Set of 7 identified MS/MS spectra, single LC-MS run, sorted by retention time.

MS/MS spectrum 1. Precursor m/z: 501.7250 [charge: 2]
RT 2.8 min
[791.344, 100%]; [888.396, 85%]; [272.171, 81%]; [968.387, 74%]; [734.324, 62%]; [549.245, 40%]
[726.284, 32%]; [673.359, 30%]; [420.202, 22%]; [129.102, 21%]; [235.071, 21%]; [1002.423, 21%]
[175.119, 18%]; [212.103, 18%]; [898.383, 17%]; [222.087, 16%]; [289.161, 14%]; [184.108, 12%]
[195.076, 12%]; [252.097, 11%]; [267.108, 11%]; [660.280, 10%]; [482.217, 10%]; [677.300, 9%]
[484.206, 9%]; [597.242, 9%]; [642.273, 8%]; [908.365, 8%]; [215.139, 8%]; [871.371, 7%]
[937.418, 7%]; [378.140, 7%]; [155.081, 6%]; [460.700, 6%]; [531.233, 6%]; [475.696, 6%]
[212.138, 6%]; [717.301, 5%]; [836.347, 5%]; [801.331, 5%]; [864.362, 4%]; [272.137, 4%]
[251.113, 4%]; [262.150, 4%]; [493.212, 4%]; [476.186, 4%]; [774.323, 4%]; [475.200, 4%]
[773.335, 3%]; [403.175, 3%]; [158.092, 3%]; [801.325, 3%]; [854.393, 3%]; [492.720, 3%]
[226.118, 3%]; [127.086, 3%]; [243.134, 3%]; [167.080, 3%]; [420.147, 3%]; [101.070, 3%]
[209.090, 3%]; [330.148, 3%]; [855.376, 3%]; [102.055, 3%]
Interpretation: NPGGQEMNR
Confidence: very strong
Calculated mass: 1001.4349 Da
Measured neutral mass: 1001.435 Da
Annotation:
[791.344, 100%] y7; [888.396, 85%] y8; [272.171, 81%] ?; [968.387, 74%] ?; [734.324, 62%] y6; [549.245, 40%] y4
[726.284, 32%] ?; [673.359, 30%] ?; [420.202, 22%] y3; [129.102, 21%] ?; [235.071, 21%] ?; [1002.423, 21%] ?
[175.119, 18%] y1; [212.103, 18%] b2; [898.383, 17%] ?; [222.087, 16%] ?; [289.161, 14%] y2; [184.108, 12%] a2
[195.076, 12%] b2-NH3; [252.097, 11%] b3-NH3; [267.108, 11%] ?; [660.280, 10%] y5-NH3; [482.217, 10%] ?; [677.300, 9%] y5
[484.206, 9%] ?; [597.242, 9%] ?; [642.273, 8%] ?; [908.365, 8%] ?; [215.139, 8%] ?; [871.371, 7%] y8-NH3
[937.418, 7%] ?; [378.140, 7%] ?; [155.081, 6%] int. PG; [460.700, 6%] ?; [531.233, 6%] y4-H2O; [475.696, 6%] ?
[212.138, 6%] ?; [717.301, 5%] y6-NH3; [836.347, 5%] ?; [801.331, 5%] ?; [864.362, 4%] ?; [272.137, 4%] y2-NH3
[251.113, 4%] b3-H2O; [262.150, 4%] ?; [493.212, 4%] precursor-NH3^2+; [476.186, 4%] ?; [774.323, 4%] y7-NH3; [475.200, 4%] ?
[773.335, 3%] y7-H2O; [403.175, 3%] y3-NH3; [158.092, 3%] y1-NH3; [801.325, 3%] ?; [854.393, 3%] ?; [492.720, 3%] precursor-H2O^2+
[226.118, 3%] ?; [127.086, 3%] int. PG-CO; [243.134, 3%] ?; [167.080, 3%] ?; [420.147, 3%] ?; [101.070, 3%] imm(Q)
[209.090, 3%] ?; [330.148, 3%] y5-H2O^2+; [855.376, 3%] ?; [102.055, 3%] imm(E)

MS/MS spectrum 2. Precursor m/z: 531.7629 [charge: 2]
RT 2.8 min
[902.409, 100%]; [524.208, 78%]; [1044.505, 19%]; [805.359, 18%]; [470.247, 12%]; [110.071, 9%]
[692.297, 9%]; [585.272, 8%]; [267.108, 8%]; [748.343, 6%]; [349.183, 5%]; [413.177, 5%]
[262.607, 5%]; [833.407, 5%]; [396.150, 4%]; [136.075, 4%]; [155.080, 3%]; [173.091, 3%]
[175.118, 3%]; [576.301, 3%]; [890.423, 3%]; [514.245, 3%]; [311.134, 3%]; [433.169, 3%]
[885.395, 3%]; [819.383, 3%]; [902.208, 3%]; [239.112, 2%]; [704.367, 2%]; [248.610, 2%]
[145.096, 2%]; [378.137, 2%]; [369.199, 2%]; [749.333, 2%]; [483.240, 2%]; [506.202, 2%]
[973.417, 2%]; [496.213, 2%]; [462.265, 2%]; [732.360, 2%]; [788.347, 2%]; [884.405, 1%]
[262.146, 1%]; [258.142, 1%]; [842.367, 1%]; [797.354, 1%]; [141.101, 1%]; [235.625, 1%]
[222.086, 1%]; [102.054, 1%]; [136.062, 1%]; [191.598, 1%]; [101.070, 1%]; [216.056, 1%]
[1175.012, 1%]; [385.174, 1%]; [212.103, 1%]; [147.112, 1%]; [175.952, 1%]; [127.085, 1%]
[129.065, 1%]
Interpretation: QTEQNISSR
Confidence: strong
Calculated mass: 1061.5102 Da
Measured neutral mass: 1061.511 Da
Annotation:
[902.409, 100%] ?; [524.208, 78%] ?; [1044.505, 19%] ?; [805.359, 18%] ?; [470.247, 12%] ?; [110.071, 9%] ?
[692.297, 9%] ?; [585.272, 8%] ?; [267.108, 8%] ?; [748.343, 6%] ?; [349.183, 5%] y3; [413.177, 5%] ?
[262.607, 5%] ?; [833.407, 5%] y7; [396.150, 4%] ?; [136.075, 4%] ?; [155.080, 3%] ?; [173.091, 3%] ?
[175.118, 3%] y1; [576.301, 3%] y5; [890.423, 3%] ?; [514.245, 3%] ?; [311.134, 3%] ?; [433.169, 3%] ?
[885.395, 3%] ?; [819.383, 3%] ?; [902.208, 3%] ?; [239.112, 2%] ?; [704.367, 2%] y6; [248.610, 2%] ?
[145.096, 2%] ?; [378.137, 2%] ?; [369.199, 2%] ?; [749.333, 2%] ?; [483.240, 2%] ?; [506.202, 2%] ?
[973.417, 2%] ?; [496.213, 2%] ?; [462.265, 2%] y4; [732.360, 2%] ?; [788.347, 2%] ?; [884.405, 1%] ?
[262.146, 1%] y2; [258.142, 1%] ?; [842.367, 1%] ?; [797.354, 1%] ?; [141.101, 1%] ?; [235.625, 1%] ?
[222.086, 1%] ?; [102.054, 1%] imm(E); [136.062, 1%] ?; [191.598, 1%] ?; [101.070, 1%] a1; [216.056, 1%] ?
[1175.012, 1%] ?; [385.174, 1%] ?; [212.103, 1%] b2-H2O; [147.112, 1%] ?; [175.952, 1%] ?; [127.085, 1%] ?
[129.065, 1%] ?

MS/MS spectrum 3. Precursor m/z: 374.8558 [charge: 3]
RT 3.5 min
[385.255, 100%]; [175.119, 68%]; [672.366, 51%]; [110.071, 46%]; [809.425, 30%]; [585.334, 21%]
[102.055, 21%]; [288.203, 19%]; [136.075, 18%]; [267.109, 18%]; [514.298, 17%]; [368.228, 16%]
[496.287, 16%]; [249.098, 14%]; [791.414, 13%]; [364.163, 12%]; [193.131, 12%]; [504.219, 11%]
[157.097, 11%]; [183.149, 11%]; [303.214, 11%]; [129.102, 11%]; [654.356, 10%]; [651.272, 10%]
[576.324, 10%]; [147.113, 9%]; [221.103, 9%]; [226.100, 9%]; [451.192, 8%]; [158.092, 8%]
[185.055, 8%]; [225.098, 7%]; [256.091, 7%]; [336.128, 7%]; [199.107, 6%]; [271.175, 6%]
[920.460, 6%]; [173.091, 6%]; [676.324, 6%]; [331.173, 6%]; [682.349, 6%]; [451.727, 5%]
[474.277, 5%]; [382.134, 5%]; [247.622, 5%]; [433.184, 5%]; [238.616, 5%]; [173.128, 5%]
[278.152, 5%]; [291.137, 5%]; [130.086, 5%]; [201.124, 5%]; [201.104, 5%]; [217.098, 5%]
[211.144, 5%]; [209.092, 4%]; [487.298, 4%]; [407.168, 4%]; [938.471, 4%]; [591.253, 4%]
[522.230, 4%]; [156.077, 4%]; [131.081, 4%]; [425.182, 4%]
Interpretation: SPEHSAEPIR
Confidence: very strong
Calculated mass: 1121.5465 Da
Measured neutral mass: 1121.546 Da
Annotation:
[385.255, 100%] y3; [175.119, 68%] y1; [672.366, 51%] y6; [110.071, 46%] imm(H); [809.425, 30%] y7; [585.334, 21%] y5
[102.055, 21%] imm(E); [288.203, 19%] y2; [136.075, 18%] ?; [267.109, 18%] int. EH; [514.298, 17%] y4; [368.228, 16%] y3-NH3
[496.287, 16%] y4-H2O; [249.098, 14%] int. EH-H2O; [791.414, 13%] y7-H2O; [364.163, 12%] int. PEH; [193.131, 12%] y3^2+; [504.219, 11%] ?
[157.097, 11%] a2; [183.149, 11%] int. PI-CO; [303.214, 11%] ?; [129.102, 11%] ?; [654.356, 10%] y6-H2O; [651.272, 10%] int. PEHSAE
[576.324, 10%] ?; [147.113, 9%] ?; [221.103, 9%] ?; [226.100, 9%] b4^2+; [451.192, 8%] b4; [158.092, 8%] y1-NH3
[185.055, 8%] ?; [225.098, 7%] int. HS; [256.091, 7%] ?; [336.128, 7%] ?; [199.107, 6%] ?; [271.175, 6%] y2-NH3
[920.460, 6%] y8-H2O; [173.091, 6%] ?; [676.324, 6%] ?; [331.173, 6%] ?; [682.349, 6%] ?; [451.727, 5%] ?
[474.277, 5%] ?; [382.134, 5%] ?; [247.622, 5%] ?; [433.184, 5%] b4-H2O; [238.616, 5%] ?; [173.128, 5%] ?
[278.152, 5%] ?; [291.137, 5%] ?; [130.086, 5%] ?; [201.124, 5%] ?; [201.104, 5%] ?; [217.098, 5%] ?
[211.144, 5%] int. PI; [209.092, 4%] ?; [487.298, 4%] ?; [407.168, 4%] ?; [938.471, 4%] y8; [591.253, 4%] b6-H2O
[522.230, 4%] int. PEHSA; [156.077, 4%] ?; [131.081, 4%] ?; [425.182, 4%] ?

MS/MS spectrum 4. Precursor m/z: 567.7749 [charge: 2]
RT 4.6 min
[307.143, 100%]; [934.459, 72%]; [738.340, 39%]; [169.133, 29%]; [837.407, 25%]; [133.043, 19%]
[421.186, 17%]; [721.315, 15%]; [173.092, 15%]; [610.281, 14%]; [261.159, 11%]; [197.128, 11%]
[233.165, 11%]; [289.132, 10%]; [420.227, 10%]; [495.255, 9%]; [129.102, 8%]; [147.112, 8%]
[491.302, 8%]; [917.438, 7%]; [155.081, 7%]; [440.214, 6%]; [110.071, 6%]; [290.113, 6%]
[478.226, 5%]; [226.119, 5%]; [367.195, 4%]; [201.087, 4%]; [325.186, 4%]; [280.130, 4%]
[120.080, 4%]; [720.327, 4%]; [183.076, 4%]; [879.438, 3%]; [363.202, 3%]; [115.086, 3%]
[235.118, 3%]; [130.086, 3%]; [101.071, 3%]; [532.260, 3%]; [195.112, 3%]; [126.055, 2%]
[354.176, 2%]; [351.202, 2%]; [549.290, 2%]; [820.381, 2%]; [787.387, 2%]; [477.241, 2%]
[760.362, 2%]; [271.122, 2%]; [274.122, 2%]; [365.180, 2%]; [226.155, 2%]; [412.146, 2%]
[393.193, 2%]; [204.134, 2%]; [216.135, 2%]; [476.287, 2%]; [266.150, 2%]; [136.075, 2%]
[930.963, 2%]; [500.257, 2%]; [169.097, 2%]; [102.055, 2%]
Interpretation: EAPVQDQGYK
Confidence: very strong
Calculated mass: 1133.5353 Da
Measured neutral mass: 1133.535 Da
Annotation:
[307.143, 100%] ?; [934.459, 72%] y8; [738.340, 39%] y6; [169.133, 29%] int. PV-CO; [837.407, 25%] y7; [133.043, 19%] ?
[421.186, 17%] ?; [721.315, 15%] y6-NH3; [173.092, 15%] a2; [610.281, 14%] y5; [261.159, 11%] ?; [197.128, 11%] int. PV
[233.165, 11%] ?; [289.132, 10%] ?; [420.227, 10%] ?; [495.255, 9%] y4; [129.102, 8%] y1-H2O; [147.112, 8%] y1
[491.302, 8%] ?; [917.438, 7%] y8-NH3; [155.081, 7%] ?; [440.214, 6%] int. PVQD; [110.071, 6%] ?; [290.113, 6%] ?
[478.226, 5%] y4-NH3; [226.119, 5%] ?; [367.195, 4%] y3; [201.087, 4%] b2; [325.186, 4%] int. PVQ; [280.130, 4%] b3-H2O
[120.080, 4%] ?; [720.327, 4%] y6-H2O; [183.076, 4%] b2-H2O; [879.438, 3%] ?; [363.202, 3%] ?; [115.086, 3%] ?
[235.118, 3%] ?; [130.086, 3%] y1-NH3; [101.071, 3%] imm(Q); [532.260, 3%] ?; [195.112, 3%] ?; [126.055, 2%] ?
[354.176, 2%] ?; [351.202, 2%] ?; [549.290, 2%] ?; [820.381, 2%] y7-NH3; [787.387, 2%] ?; [477.241, 2%] y4-H2O
[760.362, 2%] ?; [271.122, 2%] ?; [274.122, 2%] ?; [365.180, 2%] ?; [226.155, 2%] ?; [412.146, 2%] ?
[393.193, 2%] ?; [204.134, 2%] ?; [216.135, 2%] ?; [476.287, 2%] ?; [266.150, 2%] ?; [136.075, 2%] imm(Y)
[930.963, 2%] ?; [500.257, 2%] ?; [169.097, 2%] int. AP; [102.055, 2%] a1

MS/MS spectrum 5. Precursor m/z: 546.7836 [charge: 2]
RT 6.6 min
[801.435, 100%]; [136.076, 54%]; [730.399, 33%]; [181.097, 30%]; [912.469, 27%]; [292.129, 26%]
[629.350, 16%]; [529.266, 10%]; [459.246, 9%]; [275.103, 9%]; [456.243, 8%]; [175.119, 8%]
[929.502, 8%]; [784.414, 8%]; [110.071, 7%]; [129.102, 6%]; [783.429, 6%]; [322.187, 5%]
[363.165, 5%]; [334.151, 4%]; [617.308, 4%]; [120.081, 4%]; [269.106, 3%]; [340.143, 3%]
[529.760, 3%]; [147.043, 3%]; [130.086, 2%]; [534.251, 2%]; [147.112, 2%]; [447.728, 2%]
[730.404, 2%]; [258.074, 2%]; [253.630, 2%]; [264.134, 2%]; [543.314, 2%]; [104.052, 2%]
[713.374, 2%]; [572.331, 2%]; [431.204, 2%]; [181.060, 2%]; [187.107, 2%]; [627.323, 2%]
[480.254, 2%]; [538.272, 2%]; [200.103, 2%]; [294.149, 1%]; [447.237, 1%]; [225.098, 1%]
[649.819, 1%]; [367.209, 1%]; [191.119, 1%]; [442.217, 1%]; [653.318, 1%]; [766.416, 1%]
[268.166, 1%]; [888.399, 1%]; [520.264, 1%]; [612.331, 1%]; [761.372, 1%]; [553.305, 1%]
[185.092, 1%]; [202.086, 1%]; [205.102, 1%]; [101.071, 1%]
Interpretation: YQATGLHFR
Confidence: very strong
Calculated mass: 1091.5512 Da
Measured neutral mass: 1091.553 Da
Annotation:
[801.435, 100%] y7; [136.076, 54%] imm(Y); [730.399, 33%] y6; [181.097, 30%] ?; [912.469, 27%] y8-NH3; [292.129, 26%] b2
[629.350, 16%] y5; [529.266, 10%] ?; [459.246, 9%] y3; [275.103, 9%] b2-NH3; [456.243, 8%] y8-H2O^2+; [175.119, 8%] y1
[929.502, 8%] y8; [784.414, 8%] y7-NH3; [110.071, 7%] imm(H); [129.102, 6%] ?; [783.429, 6%] y7-H2O; [322.187, 5%] y2
[363.165, 5%] b3; [334.151, 4%] ?; [617.308, 4%] ?; [120.081, 4%] imm(F); [269.106, 3%] ?; [340.143, 3%] ?
[529.760, 3%] ?; [147.043, 3%] ?; [130.086, 2%] ?; [534.251, 2%] ?; [147.112, 2%] ?; [447.728, 2%] ?
[730.404, 2%] ?; [258.074, 2%] ?; [253.630, 2%] ?; [264.134, 2%] a2; [543.314, 2%] ?; [104.052, 2%] ?
[713.374, 2%] y6-NH3; [572.331, 2%] y4; [431.204, 2%] ?; [181.060, 2%] ?; [187.107, 2%] ?; [627.323, 2%] ?
[480.254, 2%] ?; [538.272, 2%] precursor-NH3^2+; [200.103, 2%] int. QA; [294.149, 1%] ?; [447.237, 1%] ?; [225.098, 1%] ?
[649.819, 1%] ?; [367.209, 1%] ?; [191.119, 1%] ?; [442.217, 1%] y3-NH3; [653.318, 1%] ?; [766.416, 1%] ?
[268.166, 1%] ?; [888.399, 1%] ?; [520.264, 1%] ?; [612.331, 1%] ?; [761.372, 1%] ?; [553.305, 1%] ?
[185.092, 1%] ?; [202.086, 1%] ?; [205.102, 1%] ?; [101.071, 1%] imm(Q)

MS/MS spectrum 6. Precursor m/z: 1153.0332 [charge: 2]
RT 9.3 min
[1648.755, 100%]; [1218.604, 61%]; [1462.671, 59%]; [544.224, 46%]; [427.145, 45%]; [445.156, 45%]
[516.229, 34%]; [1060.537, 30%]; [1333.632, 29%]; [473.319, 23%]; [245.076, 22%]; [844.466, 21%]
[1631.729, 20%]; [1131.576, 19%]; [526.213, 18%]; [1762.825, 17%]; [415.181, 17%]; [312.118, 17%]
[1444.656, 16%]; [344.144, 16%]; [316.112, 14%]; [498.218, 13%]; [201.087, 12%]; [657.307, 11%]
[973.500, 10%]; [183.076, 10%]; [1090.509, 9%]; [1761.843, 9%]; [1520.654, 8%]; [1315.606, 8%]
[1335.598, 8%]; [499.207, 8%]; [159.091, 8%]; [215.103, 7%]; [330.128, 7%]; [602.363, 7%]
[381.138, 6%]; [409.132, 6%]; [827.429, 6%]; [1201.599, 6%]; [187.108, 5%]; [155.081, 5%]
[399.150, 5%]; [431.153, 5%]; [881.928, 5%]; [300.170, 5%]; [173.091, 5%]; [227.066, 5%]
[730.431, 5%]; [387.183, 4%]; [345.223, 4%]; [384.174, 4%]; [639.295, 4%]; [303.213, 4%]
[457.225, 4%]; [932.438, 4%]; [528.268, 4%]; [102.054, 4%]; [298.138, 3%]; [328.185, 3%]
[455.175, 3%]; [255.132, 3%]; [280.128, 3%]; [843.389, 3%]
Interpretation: EAEDVIWEDSASENQEGLRK
Confidence: very strong
Calculated mass: 2304.0506 Da
Measured neutral mass: 2304.052 Da
Annotation:
[1648.755, 100%] y14; [1218.604, 61%] y11; [1462.671, 59%] y13; [544.224, 46%] b5; [427.145, 45%] b4-H2O; [445.156, 45%] b4
[516.229, 34%] a5; [1060.537, 30%] y9; [1333.632, 29%] y12; [473.319, 23%] y4; [245.076, 22%] int. ED; [844.466, 21%] y7
[1631.729, 20%] y14-NH3; [1131.576, 19%] y10; [526.213, 18%] b5-H2O; [1762.825, 17%] ?; [415.181, 17%] int. AEDV; [312.118, 17%] b3-H2O
[1444.656, 16%] y13-H2O; [344.144, 16%] int. EDV; [316.112, 14%] int. AED; [498.218, 13%] ?; [201.087, 12%] b2; [657.307, 11%] b6
[973.500, 10%] y8; [183.076, 10%] b2-H2O; [1090.509, 9%] ?; [1761.843, 9%] y15; [1520.654, 8%] ?; [1315.606, 8%] y12-H2O
[1335.598, 8%] ?; [499.207, 8%] ?; [159.091, 8%] imm(W); [215.103, 7%] int. DV; [330.128, 7%] b3; [602.363, 7%] y5
[381.138, 6%] ?; [409.132, 6%] ?; [827.429, 6%] y7-NH3; [1201.599, 6%] ?; [187.108, 5%] int. DV-CO; [155.081, 5%] ?
[399.150, 5%] ?; [431.153, 5%] int. WED; [881.928, 5%] ?; [300.170, 5%] int. IW; [173.091, 5%] a2; [227.066, 5%] int. ED-H2O
[730.431, 5%] ?; [387.183, 4%] ?; [345.223, 4%] ?; [384.174, 4%] ?; [639.295, 4%] b6-H2O; [303.213, 4%] y2
[457.225, 4%] int. EDVI; [932.438, 4%] ?; [528.268, 4%] ?; [102.054, 4%] a1; [298.138, 3%] ?; [328.185, 3%] int. DVI
[455.175, 3%] ?; [255.132, 3%] ?; [280.128, 3%] ?; [843.389, 3%] b7

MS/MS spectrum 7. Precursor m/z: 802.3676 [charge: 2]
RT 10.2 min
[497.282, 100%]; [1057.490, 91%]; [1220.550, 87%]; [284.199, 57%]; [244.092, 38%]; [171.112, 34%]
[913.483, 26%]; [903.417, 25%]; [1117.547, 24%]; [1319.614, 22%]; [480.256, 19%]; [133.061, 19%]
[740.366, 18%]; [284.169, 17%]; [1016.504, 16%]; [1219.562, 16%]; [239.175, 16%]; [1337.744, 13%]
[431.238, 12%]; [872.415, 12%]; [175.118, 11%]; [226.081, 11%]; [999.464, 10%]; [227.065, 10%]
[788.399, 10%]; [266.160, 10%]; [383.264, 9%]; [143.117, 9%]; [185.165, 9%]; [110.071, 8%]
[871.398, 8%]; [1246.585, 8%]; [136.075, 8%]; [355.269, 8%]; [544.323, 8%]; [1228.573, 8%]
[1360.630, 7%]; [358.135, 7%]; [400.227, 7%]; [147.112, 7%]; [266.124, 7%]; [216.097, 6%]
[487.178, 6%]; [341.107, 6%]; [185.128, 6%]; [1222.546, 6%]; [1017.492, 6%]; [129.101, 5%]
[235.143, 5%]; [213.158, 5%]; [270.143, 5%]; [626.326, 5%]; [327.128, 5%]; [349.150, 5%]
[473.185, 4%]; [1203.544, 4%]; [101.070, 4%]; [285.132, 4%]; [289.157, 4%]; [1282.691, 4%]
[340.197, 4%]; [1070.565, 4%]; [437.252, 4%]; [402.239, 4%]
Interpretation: DQNETLDEDLFHK
Confidence: very strong
Calculated mass: 1602.7162 Da
Measured neutral mass: 1602.721 Da
Annotation:
[497.282, 100%] ?; [1057.490, 91%] ?; [1220.550, 87%] ?; [284.199, 57%] ?; [244.092, 38%] b2; [171.112, 34%] ?
[913.483, 26%] ?; [903.417, 25%] y7; [1117.547, 24%] y9; [1319.614, 22%] ?; [480.256, 19%] ?; [133.061, 19%] ?
[740.366, 18%] ?; [284.169, 17%] y2; [1016.504, 16%] y8; [1219.562, 16%] ?; [239.175, 16%] ?; [1337.744, 13%] ?
[431.238, 12%] y3; [872.415, 12%] ?; [175.118, 11%] ?; [226.081, 11%] b2-H2O; [999.464, 10%] y8-NH3; [227.065, 10%] b2-NH3
[788.399, 10%] y6; [266.160, 10%] y2-H2O; [383.264, 9%] ?; [143.117, 9%] ?; [185.165, 9%] ?; [110.071, 8%] imm(H)
[871.398, 8%] ?; [1246.585, 8%] y10; [136.075, 8%] ?; [355.269, 8%] ?; [544.323, 8%] y4; [1228.573, 8%] y10-H2O
[1360.630, 7%] y11; [358.135, 7%] b3; [400.227, 7%] ?; [147.112, 7%] y1; [266.124, 7%] ?; [216.097, 6%] a2
[487.178, 6%] b4; [341.107, 6%] b3-NH3; [185.128, 6%] ?; [1222.546, 6%] ?; [1017.492, 6%] ?; [129.101, 5%] y1-H2O
[235.143, 5%] ?; [213.158, 5%] ?; [270.143, 5%] ?; [626.326, 5%] ?; [327.128, 5%] ?; [349.150, 5%] ?
[473.185, 4%] int. LDED; [1203.544, 4%] ?; [101.070, 4%] imm(Q); [285.132, 4%] ?; [289.157, 4%] ?; [1282.691, 4%] ?
[340.197, 4%] ?; [1070.565, 4%] ?; [437.252, 4%] ?; [402.239, 4%] ?

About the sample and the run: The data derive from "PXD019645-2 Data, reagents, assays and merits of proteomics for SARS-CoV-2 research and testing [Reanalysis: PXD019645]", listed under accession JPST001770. Digestion: trypsin. For these measurements the instrument was Orbitrap Fusion Lumos.